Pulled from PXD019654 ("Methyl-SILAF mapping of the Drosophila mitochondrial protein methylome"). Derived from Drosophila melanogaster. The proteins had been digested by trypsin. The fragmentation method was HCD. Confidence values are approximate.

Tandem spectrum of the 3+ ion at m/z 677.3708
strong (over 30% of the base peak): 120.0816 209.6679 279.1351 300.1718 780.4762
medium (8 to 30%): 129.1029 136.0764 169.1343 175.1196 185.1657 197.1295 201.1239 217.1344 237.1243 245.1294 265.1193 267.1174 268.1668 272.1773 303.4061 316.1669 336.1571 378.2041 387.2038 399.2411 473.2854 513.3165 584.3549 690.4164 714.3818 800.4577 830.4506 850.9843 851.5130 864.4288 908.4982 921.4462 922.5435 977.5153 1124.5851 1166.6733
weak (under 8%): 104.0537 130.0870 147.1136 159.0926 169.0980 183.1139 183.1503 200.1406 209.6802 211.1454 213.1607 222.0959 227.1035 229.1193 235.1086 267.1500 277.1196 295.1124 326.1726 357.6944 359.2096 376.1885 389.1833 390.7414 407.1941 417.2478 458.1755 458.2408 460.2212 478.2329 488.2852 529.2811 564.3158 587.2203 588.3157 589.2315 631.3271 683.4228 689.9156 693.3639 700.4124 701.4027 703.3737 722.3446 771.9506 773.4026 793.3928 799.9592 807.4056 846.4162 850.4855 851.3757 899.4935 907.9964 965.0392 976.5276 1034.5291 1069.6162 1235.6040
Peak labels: y8 at 780.48 | imm F at 120.08 | APF internal at 316.17 | a2 at 237.12 | y12 at 1166.67 | y5 at 513.32 | y6 at 584.35 | AAPF internal at 387.20 | y9 at 851.51 | b2 at 265.12 | imm Y at 136.08 | y1 at 175.12 | y4-NH3 at 399.24 | y10 at 922.54 | b9 at 864.43 | APV internal at 268.17 | b3 at 336.16 | y7 at 683.42 | b8 at 793.39 | b4 at 407.19 | b5 at 478.23 | b5-H2O at 460.22 | b4-H2O at 389.18 | y8++ at 390.74 | y11 at 1069.62 | b9-H2O at 846.42 | PFAAPF internal at 631.33
Match: TYAAAPFAAPFAAPVAPVAAR [0.99]
Modified residues: none | Monoisotopic mass: 2029.0785 Da | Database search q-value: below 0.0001 | From protein: Cuticular protein 64Ad (Cpr64Ad, Q9VZF9) | Position in protein: 79-99 | Observed mass: 2029.091 Da
Another precursor seems to contribute: MYYEPLSNINNEFIER, charge 3, m/z 677.99; its peaks: b2 at 295.11 | y3 at 417.25 | b3 at 458.18 | y4 at 564.32 | b4 at 587.22 | y5 at 693.36 | y6 at 807.41 | y7 at 921.45 | y8 at 1034.53 | y10 at 1235.60